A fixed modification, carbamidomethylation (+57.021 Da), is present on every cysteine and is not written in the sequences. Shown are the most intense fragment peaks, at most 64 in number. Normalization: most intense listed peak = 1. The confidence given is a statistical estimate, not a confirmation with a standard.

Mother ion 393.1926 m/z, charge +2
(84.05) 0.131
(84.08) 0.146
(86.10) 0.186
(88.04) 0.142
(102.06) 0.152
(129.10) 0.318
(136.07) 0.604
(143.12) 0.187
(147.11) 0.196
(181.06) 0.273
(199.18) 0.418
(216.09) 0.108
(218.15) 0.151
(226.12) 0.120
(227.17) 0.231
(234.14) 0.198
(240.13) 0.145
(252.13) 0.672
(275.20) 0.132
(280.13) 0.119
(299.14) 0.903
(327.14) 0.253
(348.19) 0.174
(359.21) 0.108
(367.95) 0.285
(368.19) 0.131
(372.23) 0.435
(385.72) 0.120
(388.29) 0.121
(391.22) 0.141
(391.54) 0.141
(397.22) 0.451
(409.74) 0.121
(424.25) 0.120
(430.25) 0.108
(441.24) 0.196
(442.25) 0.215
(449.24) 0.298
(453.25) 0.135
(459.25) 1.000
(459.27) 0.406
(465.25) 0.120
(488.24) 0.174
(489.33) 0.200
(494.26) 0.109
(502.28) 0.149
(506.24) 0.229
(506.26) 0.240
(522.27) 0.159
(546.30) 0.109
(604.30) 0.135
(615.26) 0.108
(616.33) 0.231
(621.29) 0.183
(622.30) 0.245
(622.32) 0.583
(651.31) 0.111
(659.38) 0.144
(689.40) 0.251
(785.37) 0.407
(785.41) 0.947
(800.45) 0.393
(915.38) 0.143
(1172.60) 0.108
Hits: {"YYSPGAK": 0.95}
Modified residues: none; Calculated mass: 784.3756 Da; Cleavages seen: 3 of 6
Annotation:
372.23 y4
622.32 y6
327.14 b2
441.24 y5-H2O

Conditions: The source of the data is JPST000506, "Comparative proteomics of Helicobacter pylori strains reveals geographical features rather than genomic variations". Sample details: organism: Helicobacter pylori. The proteins underwent trypsin digestion.